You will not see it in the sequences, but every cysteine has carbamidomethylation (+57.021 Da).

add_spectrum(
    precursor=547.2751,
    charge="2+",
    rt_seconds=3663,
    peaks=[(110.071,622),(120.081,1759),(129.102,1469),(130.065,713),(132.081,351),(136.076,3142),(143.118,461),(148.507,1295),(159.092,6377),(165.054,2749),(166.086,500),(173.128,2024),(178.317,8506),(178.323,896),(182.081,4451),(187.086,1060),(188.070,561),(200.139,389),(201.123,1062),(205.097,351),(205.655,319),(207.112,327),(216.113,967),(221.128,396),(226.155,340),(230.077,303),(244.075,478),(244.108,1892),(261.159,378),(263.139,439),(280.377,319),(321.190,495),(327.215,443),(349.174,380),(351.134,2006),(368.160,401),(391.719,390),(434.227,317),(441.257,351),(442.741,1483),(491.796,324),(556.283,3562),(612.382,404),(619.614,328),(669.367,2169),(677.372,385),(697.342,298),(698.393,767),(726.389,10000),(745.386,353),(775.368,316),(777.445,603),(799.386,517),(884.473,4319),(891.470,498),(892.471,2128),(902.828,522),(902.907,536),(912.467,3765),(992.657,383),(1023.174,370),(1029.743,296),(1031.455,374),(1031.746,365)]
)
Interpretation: GIRNDLGWY (confidence 99%)
PTMs: none
Molecular formula: C50H72N14O14
Precursor mass error: +0.4 ppm
Matched intensity: 51%
Backbone bonds with an ion: 6 of 8
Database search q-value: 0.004
Cleavage: one end was not made by the enzyme
Order taken from the database: G1-R3
Interpreted peaks:
136.076 imm(Y)
143.118 a2
159.092 imm(W)
182.081 y1
216.113 internal GW-CO
230.077 internal ND
244.108 internal GW
327.215 b3
368.160 y2
441.257 b4
556.283 b5
669.367 b6
698.393 a7
726.389 b7
884.473 a8
912.467 b8

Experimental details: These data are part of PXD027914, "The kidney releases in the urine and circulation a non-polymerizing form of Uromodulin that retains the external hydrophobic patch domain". The sample comes from Homo sapiens. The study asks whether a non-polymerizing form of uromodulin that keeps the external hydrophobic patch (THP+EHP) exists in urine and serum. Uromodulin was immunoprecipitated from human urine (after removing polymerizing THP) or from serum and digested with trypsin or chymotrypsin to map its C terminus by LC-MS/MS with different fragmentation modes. Recorded for this sample: method: Orbitrap Fusion Lumos, chymotrypsin digest, EThcD. The peptides come from proteins digested with chymotrypsin. Fragmentation method: HCD.